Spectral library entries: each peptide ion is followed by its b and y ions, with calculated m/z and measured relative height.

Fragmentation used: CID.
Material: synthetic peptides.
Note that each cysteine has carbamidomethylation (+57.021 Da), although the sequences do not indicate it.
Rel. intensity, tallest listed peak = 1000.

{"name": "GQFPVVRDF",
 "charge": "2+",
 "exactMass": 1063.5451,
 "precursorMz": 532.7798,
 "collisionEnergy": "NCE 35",
 "ions": [[899.4734, 30, "b8"], [879.4723, 290, "y7"], [784.4464, 40, "b7"], [732.4039, 1000, "y6"], [635.3511, 30, "y5"], [628.3453, 150, "b6"], [504.2691, 30, "y8(2+)"], [450.2403, 30, "b8(2+)"], [440.2398, 480, "y7(2+)"], [437.2143, 190, "y3"], [366.7056, 40, "y6(2+)"], [333.1557, 400, "b3"], [281.1132, 30, "y2"], [186.0873, 220, "b2"]]}

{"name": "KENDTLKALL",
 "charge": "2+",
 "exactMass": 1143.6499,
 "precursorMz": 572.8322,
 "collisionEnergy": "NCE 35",
 "ions": [[1016.5623, 130, "y9"], [1013.5626, 80, "b9"], [900.4785, 130, "b8"], [887.5197, 70, "y8"], [829.4414, 240, "b7"], [773.4767, 20, "y7"], [701.3464, 190, "b6"], [658.4498, 120, "y6"], [588.2624, 20, "b5"], [557.4021, 70, "y5"], [508.7848, 20, "y9(2+)"], [507.2849, 1000, "b9(2+)"], [487.2147, 150, "b4"], [450.7429, 220, "b8(2+)"], [444.3181, 100, "y4"], [415.2243, 30, "b7(2+)"], [387.2420, 10, "y7(2+)"], [372.1878, 30, "b3"], [329.7285, 10, "y6(2+)"], [316.2231, 30, "y3"], [258.1448, 40, "b2"], [245.1860, 110, "y2"]]}

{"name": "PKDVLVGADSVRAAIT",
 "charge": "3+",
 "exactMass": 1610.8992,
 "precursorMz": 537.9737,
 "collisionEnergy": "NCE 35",
 "ions": [[832.4523, 20, "y8"], [746.9277, 1000, "b15(2+)"], [717.4254, 30, "y7"], [690.3857, 620, "b14(2+)"], [654.8671, 50, "b13(2+)"], [652.4028, 20, "b6"], [630.3933, 20, "y6"], [619.3486, 50, "b12(2+)"], [553.3344, 10, "b5"], [531.3250, 20, "y5"], [491.7638, 20, "b10(2+)"], [480.7591, 30, "y10(2+)"], [448.2478, 60, "b9(2+)"], [326.7050, 10, "b6(2+)"], [233.1496, 30, "y2"]]}

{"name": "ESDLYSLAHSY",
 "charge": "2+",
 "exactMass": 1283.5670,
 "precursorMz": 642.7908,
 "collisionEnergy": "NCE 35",
 "ions": [[1103.5004, 40, "b10"], [1068.4996, 50, "y9"], [1016.4683, 60, "b9"], [953.4727, 40, "y8"], [879.4094, 50, "b8"], [840.3887, 550, "y7"], [808.3723, 50, "b7"], [695.2883, 30, "b6"], [677.3253, 1000, "y6"], [608.2562, 130, "b5"], [590.2933, 470, "y5"], [552.2538, 230, "b10(2+)"], [534.7535, 140, "y9(2+)"], [508.7378, 20, "b9(2+)"], [477.2092, 300, "y4"], [445.1929, 60, "b4"], [406.1721, 170, "y3"], [332.1089, 50, "b3"], [295.6503, 20, "y5(2+)"], [269.1132, 50, "y2"]]}

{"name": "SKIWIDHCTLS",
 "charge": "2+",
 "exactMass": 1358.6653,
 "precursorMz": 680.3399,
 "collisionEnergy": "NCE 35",
 "ions": [[1254.6300, 10, "b10"], [1144.5455, 60, "y9"], [1141.5459, 50, "b9"], [1040.4982, 60, "b8"], [1031.4615, 80, "y8"], [880.4676, 60, "b7"], [845.3822, 70, "y7"], [743.4086, 60, "b6"], [732.2981, 100, "y6"], [636.8239, 240, "y10(2+)"], [628.3817, 1000, "b5"], [627.8186, 800, "b10(2+)"], [617.2712, 100, "y5"], [572.7764, 50, "y9(2+)"], [571.2766, 290, "b9(2+)"], [520.7527, 40, "b8(2+)"], [516.2344, 20, "y8(2+)"], [515.2977, 80, "b4"], [480.2122, 50, "y4"], [440.7374, 20, "b7(2+)"], [423.1947, 40, "y7(2+)"], [329.2183, 80, "b3"], [219.1339, 20, "y2"], [216.1343, 90, "b2"]]}

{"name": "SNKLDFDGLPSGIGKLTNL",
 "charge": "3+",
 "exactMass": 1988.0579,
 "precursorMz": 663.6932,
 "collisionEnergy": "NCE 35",
 "ions": [[999.5833, 210, "y10"], [990.4891, 660, "b9"], [929.4889, 420, "b18(2+)"], [902.5306, 50, "y9"], [894.4987, 30, "y17(2+)"], [877.4050, 60, "b8"], [872.4674, 590, "b17(2+)"], [830.4512, 40, "y16(2+)"], [821.9436, 90, "b16(2+)"], [820.3835, 50, "b7"], [815.4985, 100, "y8"], [773.9092, 20, "y15(2+)"], [765.4016, 90, "b15(2+)"], [758.4771, 80, "y7"], [716.3958, 40, "y14(2+)"], [705.3566, 40, "b6"], [701.3541, 30, "b14(2+)"], [672.8433, 70, "b13(2+)"], [645.3930, 530, "y6"], [642.8615, 90, "y13(2+)"], [616.3013, 80, "b12(2+)"], [588.3715, 110, "y5"], [587.7906, 60, "b11(2+)"], [585.3481, 50, "y12(2+)"], [558.2882, 40, "b5"], [556.8373, 30, "y11(2+)"], [544.2745, 30, "b10(2+)"], [500.2953, 1000, "y10(2+)"], [495.7482, 110, "b9(2+)"], [460.2766, 20, "y4"], [443.2613, 30, "b4"], [439.2061, 10, "b8(2+)"], [347.1925, 20, "y3"], [330.1772, 20, "b3"], [246.1448, 50, "y2"]]}